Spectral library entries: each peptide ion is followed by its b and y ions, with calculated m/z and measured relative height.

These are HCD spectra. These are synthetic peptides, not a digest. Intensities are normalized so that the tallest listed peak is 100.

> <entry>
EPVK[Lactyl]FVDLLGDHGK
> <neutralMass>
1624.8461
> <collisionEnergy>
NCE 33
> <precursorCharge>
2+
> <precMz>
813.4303
                  m/z    Relative intensity                   Ion
              147.113                    35                    y1
              227.103                    66                    b2
              326.171                    11                    b3
              456.220                    40                    y4
              526.287                   100                    b4
              673.356                     9                    b5
              711.867                    26                 b12++
              739.410                     6                    y7
              887.451                    40                    b7
             1000.535                    24                    b8
             1422.726                    42                   b12

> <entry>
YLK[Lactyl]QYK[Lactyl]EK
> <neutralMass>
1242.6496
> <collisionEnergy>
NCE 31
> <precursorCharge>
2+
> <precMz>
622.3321
                  m/z    Relative intensity                   Ion
              147.113                    24                    y1
              276.155                    16                    y2
              277.155                    24                    b2
              303.168                     8                  b4++
              320.171                     3                  y4++
              384.700                     1                  b5++
              476.271                    31                    y3
              477.271                    30                    b3
              484.258                    22                  y6++
              484.758                     8                  b6++
              540.800                    12                  y7++
              639.335                    43                    y4
              767.393                    53                    y5
              768.393                    14                    b5
              967.509                   100                    y6
              968.509                    47                    b6
             1080.594                    11                    y7

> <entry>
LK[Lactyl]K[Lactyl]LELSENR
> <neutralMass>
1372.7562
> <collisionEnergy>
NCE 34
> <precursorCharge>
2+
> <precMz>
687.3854
                  m/z    Relative intensity                   Ion
              175.119                     9                    y1
              289.162                    12                    y2
              314.207                    34                    b2
              418.204                     4                    y3
              505.237                    17                    y4
              514.324                    26                    b3
              530.785                     1                  y8++
              618.321                    23                    y5
              627.408                     2                    b4
              630.843                     8                  y9++
              747.363                    42                    y6
              756.450                     1                    b5
              860.447                    69                    y7
             1060.563                   100                    y8
             1260.679                     4                    y9

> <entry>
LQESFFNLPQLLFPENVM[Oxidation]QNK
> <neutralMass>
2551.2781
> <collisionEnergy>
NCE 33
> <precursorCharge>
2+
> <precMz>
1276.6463
                  m/z    Relative intensity                   Ion
              242.150                    24                    b2
              371.193                    20                    b3
              749.361                    12                    y6
              975.456                   100                    y8
              979.488                    23                    b8
             1122.525                    38                    y9
             1573.804                    46                   y13